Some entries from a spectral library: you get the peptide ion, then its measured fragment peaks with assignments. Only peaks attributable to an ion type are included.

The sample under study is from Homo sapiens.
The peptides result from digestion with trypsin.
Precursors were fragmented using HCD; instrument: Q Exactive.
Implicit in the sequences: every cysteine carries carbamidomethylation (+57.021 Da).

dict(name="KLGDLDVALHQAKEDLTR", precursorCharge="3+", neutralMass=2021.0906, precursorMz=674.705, peak_list=[(175.119, 94, "y(1)+"), (389.251, 37, "y(3)+"), (549.292, 34, "y(9)++"), (587.305, 20, "b(11)-NH3++"), (595.838, 46, "b(11)++"), (633.318, 24, "y(5)+"), (642.340, 20, "b(6)+"), (669.029, 42, "precursor-NH3+++"), (690.879, 24, "y(12)++"), (804.936, 31, "y(14)++"), (832.455, 69, "y(7)+"), (890.966, 100, "y(16)++"), (925.524, 20, "b(9)+"), (947.511, 67, "y(17)++"), (960.515, 57, "y(8)+"), (1097.582, 36, "y(9)+"), (1281.666, 22, "y(11)+")])
Reliability: firm, 99%

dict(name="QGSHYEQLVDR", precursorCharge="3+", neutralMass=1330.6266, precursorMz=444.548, peak_list=[(101.071, 26, "a(1)+"), (102.055, 15, "E immonium"), (110.071, 36, "H immonium"), (112.087, 4, "R-NH3 immonium"), (136.076, 66, "Y immonium"), (158.092, 9, "a(2)+"), (168.077, 3, "b(2)-H2O+"), (169.061, 3, "b(2)-NH3+"), (175.119, 80, "y(1)+"), (195.111, 5, "y(3)++"), (196.587, 7, "b(4)-H2O++"), (197.104, 3, "SH-CO internal"), (225.098, 5, "SH internal"), (255.108, 6, "b(3)-H2O+"), (265.118, 6, "YE-CO internal"), (273.118, 14, "b(3)+"), (278.119, 7, "b(5)-H2O++"), (282.120, 4, "GSH internal"), (290.145, 46, "y(2)+"), (293.112, 4, "YE internal"), (342.640, 13, "b(6)-H2O++"), (343.135, 5, "b(6)-NH3++"), (372.186, 5, "y(3)-NH3+"), (389.213, 100, "y(3)+"), (392.167, 32, "b(4)-H2O+"), (393.150, 44, "b(4)-NH3+"), (406.669, 10, "b(7)-H2O++"), (438.544, 5, "precursor-H2O+++"), (502.298, 52, "y(4)+"), (530.263, 4, "y(8)++"), (555.229, 4, "b(5)-H2O+"), (556.214, 30, "b(5)-NH3+"), (602.293, 4, "y(10)++"), (613.330, 23, "y(5)-NH3+"), (630.356, 25, "y(5)+"), (684.272, 11, "b(6)-H2O+"), (685.257, 38, "b(6)-NH3+"), (702.282, 22, "b(6)+"), (759.395, 20, "y(6)+"), (812.329, 5, "b(7)-H2O+"), (813.315, 26, "b(7)-NH3+"), (922.461, 15, "y(7)+")])
Reliability: firm, 99%